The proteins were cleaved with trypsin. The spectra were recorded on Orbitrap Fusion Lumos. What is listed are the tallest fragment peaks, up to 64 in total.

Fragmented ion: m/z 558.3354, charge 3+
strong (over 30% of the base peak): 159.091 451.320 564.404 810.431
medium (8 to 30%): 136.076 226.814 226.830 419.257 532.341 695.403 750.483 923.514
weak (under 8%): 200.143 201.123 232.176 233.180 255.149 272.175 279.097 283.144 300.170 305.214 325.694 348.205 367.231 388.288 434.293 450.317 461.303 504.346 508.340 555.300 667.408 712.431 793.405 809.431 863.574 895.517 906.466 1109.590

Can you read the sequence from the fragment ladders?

With m/z 558.3354 and charge 3+, the precursor has a neutral mass of 1671.984 Da.

y ions in order from the C-terminus, measured from water plus a proton (19.018):
y1 451.320: +432.302 = K(+304.21)
y2 564.404: +113.084 = L/I
y3 750.483: +186.079 = W
y4 863.574: +113.091 = L/I
From the end of the y ladder to the whole peptide (MH+): 809.42 = a gap that this step does not resolve

Here is the b series, read from the N-terminus and starting from a proton (1.007):
b1 419.257: +418.250 = N with the terminal +304.21
b2 532.341: +113.084 = L/I
b3 695.403: +163.062 = Y
b4 810.431: +115.028 = D
b5 923.514: +113.083 = L/I
b6 1109.590: +186.076 = W
Mass difference, last b ion to MH+ minus H2O: 545.39 = tentatively K(+304.21) + L/I, order unknown

Peptide matched to the spectrum: (tmtpro)-NLYDIWLK(tmtpro), computed mass 1671.985 Da. Caveat: nothing in these steps tells L from I.

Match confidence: very high, 99%
Interpreted peaks: b(4) at 810.431 | y(1) at 451.320 | y(2) at 564.404 | Imm-W at 159.091 | b(2) at 532.341 | b(5) at 923.514 | b(1) at 419.257 | y(3) at 750.483 | Imm-Y at 136.076 | b(3) at 695.403 | int IW-CO at 272.175 | int YD at 279.097 | a(2) at 504.346 | y(3)-NH3^2+ at 367.231 | a(5) at 895.517 | intact tag at 305.214 | b(4)-NH3 at 793.405 | int IW at 300.170 | y(4) at 863.574 | b(6) at 1109.590 | a(3) at 667.408 | y(1)-NH3 at 434.293